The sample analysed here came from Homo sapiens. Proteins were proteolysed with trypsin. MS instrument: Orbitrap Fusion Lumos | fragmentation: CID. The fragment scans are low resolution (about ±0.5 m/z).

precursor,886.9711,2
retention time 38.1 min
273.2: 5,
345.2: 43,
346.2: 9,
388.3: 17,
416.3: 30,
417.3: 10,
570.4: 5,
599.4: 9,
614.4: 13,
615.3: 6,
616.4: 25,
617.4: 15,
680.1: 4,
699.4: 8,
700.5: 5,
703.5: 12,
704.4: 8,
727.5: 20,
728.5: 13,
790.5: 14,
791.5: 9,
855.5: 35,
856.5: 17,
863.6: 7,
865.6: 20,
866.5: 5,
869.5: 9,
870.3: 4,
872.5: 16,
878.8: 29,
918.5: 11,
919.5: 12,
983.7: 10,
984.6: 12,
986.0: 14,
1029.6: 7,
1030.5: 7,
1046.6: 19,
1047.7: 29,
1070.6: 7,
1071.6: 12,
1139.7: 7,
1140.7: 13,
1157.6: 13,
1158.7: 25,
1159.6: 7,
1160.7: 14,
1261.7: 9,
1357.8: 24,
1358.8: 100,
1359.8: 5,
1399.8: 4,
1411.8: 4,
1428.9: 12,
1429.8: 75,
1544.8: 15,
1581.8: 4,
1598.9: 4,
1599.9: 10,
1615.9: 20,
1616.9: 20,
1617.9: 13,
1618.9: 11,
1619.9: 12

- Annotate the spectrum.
  616.4 y6 | 703.5 y7 +S | 790.5 y8 +S | 918.5 y9 +Q | 1046.6 y10 +Q | 1357.8 y13 +PTI | 1428.9 y14 +A | 345.2 b1 +[TMT6plex]-D | 416.3 b2 +A | 614.4 b4 +PT | 727.5 b5 +I | 855.5 b6 +Q | 983.7 b7 +Q | 1070.6 b8 +S | 1157.6 b9 +S | 1598.9 b14 | 599.4 y6-NH3 | 1029.6 y10-NH3 | 1411.8 y14-NH3 | 1139.7 b9-H2O | 1140.7 b9-NH3 | 1581.8 b14-NH3 | 388.3 a2 | 699.4 a5 | 417.3 b2 13C | 615.3 b4 13C | 856.5 b6 13C

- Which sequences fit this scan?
  * [TMT6plex]-DAPTIQQSSPGSSLR (confidence 99%)

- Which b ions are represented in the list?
  b1, b2, b4, b5, b6, b7, b8, b9 and b14.

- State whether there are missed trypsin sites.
  Count: 0.

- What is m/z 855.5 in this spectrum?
  The peak at m/z 855.5 is assigned to b6, which represents the first 6 residues (DAPTIQ), charge 1+.